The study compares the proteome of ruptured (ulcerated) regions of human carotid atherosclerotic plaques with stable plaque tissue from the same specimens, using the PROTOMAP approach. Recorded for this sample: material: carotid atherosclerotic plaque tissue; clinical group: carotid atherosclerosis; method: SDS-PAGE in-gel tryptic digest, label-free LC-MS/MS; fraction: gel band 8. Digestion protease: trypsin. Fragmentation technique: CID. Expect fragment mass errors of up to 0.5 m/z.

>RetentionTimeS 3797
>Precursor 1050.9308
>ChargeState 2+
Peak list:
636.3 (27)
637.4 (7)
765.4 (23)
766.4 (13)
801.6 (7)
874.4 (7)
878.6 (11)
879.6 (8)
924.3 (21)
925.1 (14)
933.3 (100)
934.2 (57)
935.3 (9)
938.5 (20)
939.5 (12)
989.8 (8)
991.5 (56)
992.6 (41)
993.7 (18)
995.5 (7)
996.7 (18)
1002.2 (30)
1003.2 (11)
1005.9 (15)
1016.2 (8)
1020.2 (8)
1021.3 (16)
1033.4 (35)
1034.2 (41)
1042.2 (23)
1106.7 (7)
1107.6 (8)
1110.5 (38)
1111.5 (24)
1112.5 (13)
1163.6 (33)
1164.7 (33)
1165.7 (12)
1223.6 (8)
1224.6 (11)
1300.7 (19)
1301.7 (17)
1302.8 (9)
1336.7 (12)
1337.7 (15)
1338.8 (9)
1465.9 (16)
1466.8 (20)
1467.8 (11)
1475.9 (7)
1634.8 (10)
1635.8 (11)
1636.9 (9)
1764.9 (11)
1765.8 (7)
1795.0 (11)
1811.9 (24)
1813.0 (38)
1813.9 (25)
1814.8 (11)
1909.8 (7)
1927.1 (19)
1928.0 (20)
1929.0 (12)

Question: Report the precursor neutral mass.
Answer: First m/z − 1.00728, then × 2: 2099.847 Da.

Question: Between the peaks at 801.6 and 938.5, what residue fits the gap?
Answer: Subtraction gives 136.9, which matches the residue mass of histidine (H) (137.1).

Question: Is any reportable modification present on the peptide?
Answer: Yes, report carbamidomethylation on C5, propionamide on C6 and carbamidomethylation on C13.

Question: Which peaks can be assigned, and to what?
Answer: 636.3 (y5) | 765.4 (y6) | 878.6 (y7) | 991.5 (y8) | 1106.7 (y9) | 1163.6 (y10) | 1300.7 (y11) | 1634.8 (y13) | 933.3 (y15(2+)) | 801.6 (b6) | 938.5 (b7) | 995.5 (b8) | 1110.5 (b9) | 1223.6 (b10) | 1336.7 (b11) | 1465.9 (b12) | 1811.9 (b15) | 1909.8 (b16-NH3) | 1042.2 (parent-H2O(2+)) | 637.4 (y5 M+1) | 766.4 (y6 M+1) | 879.6 (y7 M+1) | 939.5 (b7 M+1) | 992.6 (y8 M+1) | 1111.5 (b9 M+1) | 1301.7 (y11 M+1) | 1635.8 (y13 M+1)

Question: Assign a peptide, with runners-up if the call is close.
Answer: VHTEC(cam)C(pam)HGDLLEC(cam)ADDR (90%)

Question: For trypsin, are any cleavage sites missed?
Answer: Count: 0.

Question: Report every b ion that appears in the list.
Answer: b6, b7, b8, b9, b10, b11, b12 and b15.